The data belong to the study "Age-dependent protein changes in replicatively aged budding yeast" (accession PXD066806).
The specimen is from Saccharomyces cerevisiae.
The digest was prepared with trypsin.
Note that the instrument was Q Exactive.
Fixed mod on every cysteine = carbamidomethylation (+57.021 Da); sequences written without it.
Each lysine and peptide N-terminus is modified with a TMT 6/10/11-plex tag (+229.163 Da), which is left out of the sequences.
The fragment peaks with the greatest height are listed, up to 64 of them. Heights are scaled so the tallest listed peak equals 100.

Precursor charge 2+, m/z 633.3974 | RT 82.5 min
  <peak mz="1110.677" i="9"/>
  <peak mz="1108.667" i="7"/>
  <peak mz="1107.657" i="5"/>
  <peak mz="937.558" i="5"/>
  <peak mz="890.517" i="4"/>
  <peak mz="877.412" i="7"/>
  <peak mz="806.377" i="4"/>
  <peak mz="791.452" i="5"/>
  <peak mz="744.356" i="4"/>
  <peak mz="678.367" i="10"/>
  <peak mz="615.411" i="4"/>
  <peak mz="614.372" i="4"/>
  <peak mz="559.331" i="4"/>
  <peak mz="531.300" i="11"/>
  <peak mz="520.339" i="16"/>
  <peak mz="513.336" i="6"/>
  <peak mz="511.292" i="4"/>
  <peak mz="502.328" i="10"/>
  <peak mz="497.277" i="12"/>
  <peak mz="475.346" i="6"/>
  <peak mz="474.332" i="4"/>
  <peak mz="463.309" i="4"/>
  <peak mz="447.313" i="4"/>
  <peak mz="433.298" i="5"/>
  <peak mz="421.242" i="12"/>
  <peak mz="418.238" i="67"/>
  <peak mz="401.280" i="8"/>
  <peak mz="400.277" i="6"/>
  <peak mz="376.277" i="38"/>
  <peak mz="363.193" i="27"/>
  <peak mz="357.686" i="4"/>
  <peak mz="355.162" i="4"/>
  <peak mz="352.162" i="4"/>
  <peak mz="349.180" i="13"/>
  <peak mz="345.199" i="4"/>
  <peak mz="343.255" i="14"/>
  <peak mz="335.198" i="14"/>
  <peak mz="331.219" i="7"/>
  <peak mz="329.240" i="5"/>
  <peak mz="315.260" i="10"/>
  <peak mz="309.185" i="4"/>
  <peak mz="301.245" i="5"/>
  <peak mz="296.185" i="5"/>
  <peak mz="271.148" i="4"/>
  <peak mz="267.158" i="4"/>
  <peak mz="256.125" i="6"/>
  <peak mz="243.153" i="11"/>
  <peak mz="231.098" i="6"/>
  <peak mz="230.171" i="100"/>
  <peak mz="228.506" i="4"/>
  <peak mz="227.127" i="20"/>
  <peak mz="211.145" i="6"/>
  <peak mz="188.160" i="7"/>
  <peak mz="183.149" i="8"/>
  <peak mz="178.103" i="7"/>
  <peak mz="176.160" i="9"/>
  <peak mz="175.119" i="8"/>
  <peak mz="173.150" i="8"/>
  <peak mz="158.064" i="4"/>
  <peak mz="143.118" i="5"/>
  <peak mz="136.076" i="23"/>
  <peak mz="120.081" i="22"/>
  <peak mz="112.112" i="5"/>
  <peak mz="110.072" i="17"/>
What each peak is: y1 at 376.277 | y2 at 475.346 | b1 at 331.219 | b3 at 531.300 | b4 at 678.367 | b5 at 791.452 | b6 at 890.517 | F immonium at 120.081 | cleaved tag at 230.171
Peptide: TAEFIVK
ID confidence: 30%
Could also be: YVADIVK (prob. 25%)
Observed mass: 1264.780 Da